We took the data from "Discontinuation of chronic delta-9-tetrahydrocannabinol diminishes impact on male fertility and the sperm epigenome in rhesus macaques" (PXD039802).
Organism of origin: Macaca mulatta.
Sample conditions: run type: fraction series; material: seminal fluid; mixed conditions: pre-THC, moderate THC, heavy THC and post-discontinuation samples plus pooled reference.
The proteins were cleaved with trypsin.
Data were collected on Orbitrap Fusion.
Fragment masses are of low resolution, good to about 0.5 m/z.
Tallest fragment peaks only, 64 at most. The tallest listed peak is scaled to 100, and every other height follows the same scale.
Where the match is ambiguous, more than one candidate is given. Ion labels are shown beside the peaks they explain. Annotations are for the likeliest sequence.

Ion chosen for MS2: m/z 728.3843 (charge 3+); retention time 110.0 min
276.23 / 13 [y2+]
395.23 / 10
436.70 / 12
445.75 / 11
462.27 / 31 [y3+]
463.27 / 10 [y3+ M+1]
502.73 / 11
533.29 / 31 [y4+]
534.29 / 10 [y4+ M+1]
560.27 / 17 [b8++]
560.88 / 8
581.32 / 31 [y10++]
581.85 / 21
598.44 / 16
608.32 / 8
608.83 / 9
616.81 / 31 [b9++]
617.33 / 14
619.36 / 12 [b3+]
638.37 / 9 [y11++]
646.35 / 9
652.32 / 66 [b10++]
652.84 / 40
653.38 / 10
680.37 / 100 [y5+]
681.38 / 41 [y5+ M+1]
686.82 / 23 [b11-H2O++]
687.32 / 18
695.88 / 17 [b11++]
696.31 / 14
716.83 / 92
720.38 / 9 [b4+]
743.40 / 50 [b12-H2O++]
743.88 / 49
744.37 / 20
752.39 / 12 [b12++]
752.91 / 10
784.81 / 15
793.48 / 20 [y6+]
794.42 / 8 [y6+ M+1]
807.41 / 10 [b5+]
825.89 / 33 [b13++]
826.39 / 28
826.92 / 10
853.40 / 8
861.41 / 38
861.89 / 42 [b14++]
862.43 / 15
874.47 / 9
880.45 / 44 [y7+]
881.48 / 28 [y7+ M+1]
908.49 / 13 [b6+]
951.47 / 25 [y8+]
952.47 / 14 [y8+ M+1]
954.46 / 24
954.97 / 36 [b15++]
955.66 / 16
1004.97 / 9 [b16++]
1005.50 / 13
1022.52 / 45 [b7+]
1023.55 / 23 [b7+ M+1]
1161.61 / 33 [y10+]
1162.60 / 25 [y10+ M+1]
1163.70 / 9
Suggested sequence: [+304.2071]-GQETSTNPIASIFAWTR - confident, 99%
Molecular formula: C91[13C]7H152N24[15N]2O30
Monoisotopic mass: 2182.1343 Da
Precursor mass error: -1.5 ppm
Matched intensity: 62%
Bonds covered: 14 of 16
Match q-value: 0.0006
Precursor neutral mass: 2182.131 Da